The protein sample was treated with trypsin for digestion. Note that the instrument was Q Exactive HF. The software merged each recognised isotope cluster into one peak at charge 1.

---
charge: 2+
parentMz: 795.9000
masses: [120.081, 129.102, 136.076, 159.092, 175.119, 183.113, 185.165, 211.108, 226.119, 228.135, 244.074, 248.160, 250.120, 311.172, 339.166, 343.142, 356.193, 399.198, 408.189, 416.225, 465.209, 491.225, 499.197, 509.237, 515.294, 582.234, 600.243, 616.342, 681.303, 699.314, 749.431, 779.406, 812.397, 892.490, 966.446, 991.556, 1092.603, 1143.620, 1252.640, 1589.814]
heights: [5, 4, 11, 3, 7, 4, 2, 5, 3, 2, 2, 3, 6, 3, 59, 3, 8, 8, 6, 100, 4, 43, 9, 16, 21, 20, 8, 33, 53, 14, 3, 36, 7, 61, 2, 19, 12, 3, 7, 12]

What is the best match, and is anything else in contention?
* (-17.03)-QVQC(+57.02)TVLYTVPSGR 0.99

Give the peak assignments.
136.076 immonium Y, 175.119 y1, 183.113 a2, 211.108 b2, 228.135 internal VQ, 311.172 a3, 339.166 b3, 399.198 y4-NH3, 416.225 y4, 499.197 b4, 515.294 y5, 582.234 b5-H2O, 600.243 b5, 616.342 y6, 681.303 b6-H2O, 699.314 b6, 779.406 y7, 812.397 b7, 892.490 y8, 991.556 y9, 1092.603 y10, 1252.640 y11

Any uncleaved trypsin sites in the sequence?
Missed sites: 0.

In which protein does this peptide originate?
Probable endonuclease LCL3 (BJF96_g5256, A0AA45ALV3), residues 65 to 78; the same sequence is also encoded elsewhere (other genes: 1).

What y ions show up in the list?
y1, y4, y5, y6, y7, y8, y9, y10 and y11.